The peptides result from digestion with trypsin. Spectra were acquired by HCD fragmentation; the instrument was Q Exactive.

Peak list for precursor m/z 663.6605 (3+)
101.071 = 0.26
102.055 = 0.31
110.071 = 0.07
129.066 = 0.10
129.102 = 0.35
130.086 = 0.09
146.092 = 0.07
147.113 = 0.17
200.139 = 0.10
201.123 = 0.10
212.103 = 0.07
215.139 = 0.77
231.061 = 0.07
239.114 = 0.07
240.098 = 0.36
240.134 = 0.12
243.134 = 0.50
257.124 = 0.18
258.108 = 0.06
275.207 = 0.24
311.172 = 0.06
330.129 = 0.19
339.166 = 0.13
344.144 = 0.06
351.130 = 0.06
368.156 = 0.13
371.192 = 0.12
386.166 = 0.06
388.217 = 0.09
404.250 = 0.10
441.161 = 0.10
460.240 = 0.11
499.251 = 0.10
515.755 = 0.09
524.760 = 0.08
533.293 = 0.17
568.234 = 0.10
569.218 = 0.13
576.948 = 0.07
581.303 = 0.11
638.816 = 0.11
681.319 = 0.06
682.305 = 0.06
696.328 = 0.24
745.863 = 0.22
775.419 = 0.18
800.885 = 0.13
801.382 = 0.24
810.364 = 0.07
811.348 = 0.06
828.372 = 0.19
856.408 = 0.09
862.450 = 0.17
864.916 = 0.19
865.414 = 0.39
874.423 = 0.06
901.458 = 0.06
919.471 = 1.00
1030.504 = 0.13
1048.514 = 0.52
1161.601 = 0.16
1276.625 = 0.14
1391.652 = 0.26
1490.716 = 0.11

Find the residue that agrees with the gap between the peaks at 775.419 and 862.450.
That is a gap of 87.031, so it matches serine (S) (residue mass 87.032).

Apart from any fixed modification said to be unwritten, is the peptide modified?
Yes, modified as follows: deamidation on Q14.

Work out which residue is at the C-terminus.
The residue is lysine (K).

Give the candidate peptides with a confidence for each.
LEQQVDDLEGSLEQ(deam)EKK (almost certain, 99%)

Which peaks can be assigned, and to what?
  147.11 y1
  275.21 y2
  404.25 y3
  533.29 y4
  775.42 y6
  388.22 y6²⁺
  862.45 y7
  919.47 y8
  460.24 y8²⁺
  1048.51 y9
  524.76 y9²⁺
  1161.60 y10
  581.30 y10²⁺
  1276.63 y11
  638.82 y11²⁺
  1391.65 y12
  696.33 y12²⁺
  1490.72 y13
  745.86 y13²⁺
  243.13 b2
  371.19 b3
  499.25 b4
  828.37 b7
  129.10 y1-H2O
  130.09 y1-NH3
  901.46 y8-H2O
  1030.50 y9-H2O
  515.76 y9-H2O²⁺
  800.89 y14-H2O²⁺
  801.38 y14-NH3²⁺
  864.92 y15-H2O²⁺
  865.41 y15-NH3²⁺
  810.36 b7-H2O
  811.35 b7-NH3
  215.14 a2
  201.12 int. SL
  231.06 int. DD
  240.10 int. EQ-H2O
  257.12 int. QQ
  258.11 int. EQ
  330.13 int. VDD
  344.14 int. DDL
  368.16 int. EQQ-H2O
  386.17 int. EQQ
  101.07 Q immonium
  102.06 E immonium

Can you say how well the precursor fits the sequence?
Using the theoretical m/z of 663.6601, one obtains an error of +0.5 ppm.

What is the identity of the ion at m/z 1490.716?
At m/z 1490.716: y13, corresponding to the last 13 residues (VDDLEGSLEQEKK), charge 1+.